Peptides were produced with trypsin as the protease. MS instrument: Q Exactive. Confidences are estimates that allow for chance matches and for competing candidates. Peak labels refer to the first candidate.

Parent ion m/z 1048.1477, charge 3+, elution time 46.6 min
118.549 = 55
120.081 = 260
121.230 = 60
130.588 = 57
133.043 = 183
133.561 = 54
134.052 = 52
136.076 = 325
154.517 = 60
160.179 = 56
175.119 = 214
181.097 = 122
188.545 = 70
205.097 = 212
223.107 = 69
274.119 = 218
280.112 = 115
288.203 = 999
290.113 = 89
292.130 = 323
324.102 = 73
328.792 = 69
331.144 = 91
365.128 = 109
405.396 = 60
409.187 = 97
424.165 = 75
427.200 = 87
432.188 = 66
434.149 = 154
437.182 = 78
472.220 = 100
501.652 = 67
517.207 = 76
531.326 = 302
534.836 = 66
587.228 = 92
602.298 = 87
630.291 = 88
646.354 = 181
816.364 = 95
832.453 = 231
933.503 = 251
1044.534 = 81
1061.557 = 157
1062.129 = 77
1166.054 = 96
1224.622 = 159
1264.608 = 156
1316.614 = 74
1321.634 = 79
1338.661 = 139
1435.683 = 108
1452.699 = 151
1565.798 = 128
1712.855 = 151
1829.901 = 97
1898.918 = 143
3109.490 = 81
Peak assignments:
175.12 y1
288.20 y2
531.33 y4
646.35 y5
832.45 y7
933.50 y8
1061.56 y9
1224.62 y10
1338.66 y11
1452.70 y12
1565.80 y13
1712.86 y14
1898.92 y16
1264.61 y22++
205.10 b2
292.13 b3
1044.53 y9-NH3
1321.63 y11-NH3
1435.68 y12-NH3
274.12 b3-H2O
437.18 b4-H2O
324.10 YC[+57.0215] internal
331.14 C[+57.0215]GI internal
432.19 TC[+57.0215]GI internal
517.21 PTTC[+57.0215]G internal
630.29 PTTC[+57.0215]GI internal
120.08 F immonium
133.04 C(cam) immonium
136.08 Y immonium
Best candidate: FGSYC[+57.0215]PTTC[+57.0215]GIADFLNNYQTSVDKDLR (99%)
Modifications: carbamidomethylation on C5 and carbamidomethylation on C9
Molecular formula: C136H204N36O46S2
Precursor mass error: +1.3 ppm
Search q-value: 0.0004
Precursor neutral mass: 3141.421 Da
Order not shown by the fragments: F1-G2, Y4-C5, P6-I11, A12-D13, S21-V22, K24-D25